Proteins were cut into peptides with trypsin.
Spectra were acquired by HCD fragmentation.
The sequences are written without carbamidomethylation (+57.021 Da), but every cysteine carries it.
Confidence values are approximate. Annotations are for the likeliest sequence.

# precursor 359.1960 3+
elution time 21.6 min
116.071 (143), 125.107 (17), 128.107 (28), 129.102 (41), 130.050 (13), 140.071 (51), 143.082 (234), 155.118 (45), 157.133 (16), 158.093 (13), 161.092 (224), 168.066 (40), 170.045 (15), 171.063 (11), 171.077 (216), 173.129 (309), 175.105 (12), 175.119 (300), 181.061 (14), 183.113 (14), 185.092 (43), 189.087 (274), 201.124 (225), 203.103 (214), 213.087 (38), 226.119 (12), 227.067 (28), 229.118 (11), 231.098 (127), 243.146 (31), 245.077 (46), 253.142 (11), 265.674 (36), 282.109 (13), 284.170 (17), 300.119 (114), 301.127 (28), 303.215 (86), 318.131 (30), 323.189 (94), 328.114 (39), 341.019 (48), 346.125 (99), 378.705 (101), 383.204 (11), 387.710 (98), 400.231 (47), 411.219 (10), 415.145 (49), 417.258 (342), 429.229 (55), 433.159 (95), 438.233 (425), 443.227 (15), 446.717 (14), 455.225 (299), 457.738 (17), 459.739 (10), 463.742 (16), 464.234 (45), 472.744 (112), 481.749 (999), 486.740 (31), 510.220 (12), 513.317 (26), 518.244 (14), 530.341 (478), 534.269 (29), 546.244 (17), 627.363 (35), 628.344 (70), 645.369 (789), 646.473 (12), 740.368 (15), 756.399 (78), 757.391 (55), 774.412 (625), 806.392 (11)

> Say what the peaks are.
481.749	y8^2
645.369	y5
774.412	y6
530.341	y4
438.233	y7^2
417.258	y3
173.129	a2
175.119	y1
189.087	int ST
201.124	b2
161.092	int ST-28
171.077	int ST-18
203.103	int TE-28
231.098	int TE
300.119	int STE-18
472.744	y8-18^2
378.705	y6-18^2
346.125	int TED
387.710	y6^2
433.159	int STED
323.189	y5^2
303.215	y2
756.399	y6-18
628.344	y5-17
429.229	y7-18^2
757.391	y6-17
400.231	y3-17
245.077	int ED
328.114	int TED-18
213.087	int TE-18
265.674	y4^2
627.363	y5-18
243.146	int NK
318.131	int STE
227.067	int ED-18
513.317	y4-17
546.244	b5
183.113	b2-18
518.244	a5
158.093	y1-17
229.118	int DI

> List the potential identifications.
ISTEDINKR (high)

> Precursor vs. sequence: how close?
Against the calculated m/z of 359.1963, the error is -0.7 ppm.

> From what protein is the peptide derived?
Cyclin-dependent kinase 16 (CDK16, Q00536), residues 109 to 117.